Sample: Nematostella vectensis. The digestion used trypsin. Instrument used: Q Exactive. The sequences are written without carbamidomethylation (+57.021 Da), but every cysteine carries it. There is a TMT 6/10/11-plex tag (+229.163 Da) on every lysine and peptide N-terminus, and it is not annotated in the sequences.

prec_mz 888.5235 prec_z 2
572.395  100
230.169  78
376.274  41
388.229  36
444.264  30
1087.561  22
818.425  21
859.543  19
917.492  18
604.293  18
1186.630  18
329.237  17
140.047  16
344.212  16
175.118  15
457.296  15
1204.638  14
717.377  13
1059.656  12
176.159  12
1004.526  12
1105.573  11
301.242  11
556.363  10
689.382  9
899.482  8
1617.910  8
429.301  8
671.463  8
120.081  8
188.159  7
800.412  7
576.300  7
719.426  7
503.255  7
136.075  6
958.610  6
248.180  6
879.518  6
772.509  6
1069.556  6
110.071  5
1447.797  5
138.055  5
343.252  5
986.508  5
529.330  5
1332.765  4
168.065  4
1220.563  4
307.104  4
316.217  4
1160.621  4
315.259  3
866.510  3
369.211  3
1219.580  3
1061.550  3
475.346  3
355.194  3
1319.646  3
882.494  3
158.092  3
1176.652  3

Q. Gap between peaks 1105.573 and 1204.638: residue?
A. Gap 99.065: valine (V), residue mass 99.068.

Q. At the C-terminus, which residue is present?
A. Lysine, written K.

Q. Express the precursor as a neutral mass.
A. Using (m/z − 1.00728) × 2, the mass is 1775.032 Da.

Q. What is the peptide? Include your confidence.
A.
#1 VDCITVSTVPVK (prob. 99%)

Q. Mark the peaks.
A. 230.169 (whole tag) | 301.242 (a1) | 329.237 (b1) | 376.274 (y1) | 444.264 (b2) | 475.346 (y2) | 572.395 (y3) | 576.300 (a3) | 604.293 (b3) | 671.463 (y4) | 689.382 (a4) | 717.377 (b4) | 772.509 (y5) | 800.412 (b5-H2O) | 818.425 (b5) | 859.543 (y6) | 879.518 (prec-H2O 2+) | 899.482 (b6-H2O) | 917.492 (b6) | 958.610 (y7) | 986.508 (b7-H2O) | 1004.526 (b7) | 1059.656 (y8) | 1087.561 (b8-H2O) | 1105.573 (b8) | 1176.652 (a9) | 1186.630 (b9-H2O) | 1204.638 (b9) | 1332.765 (y10) | 1447.797 (y11)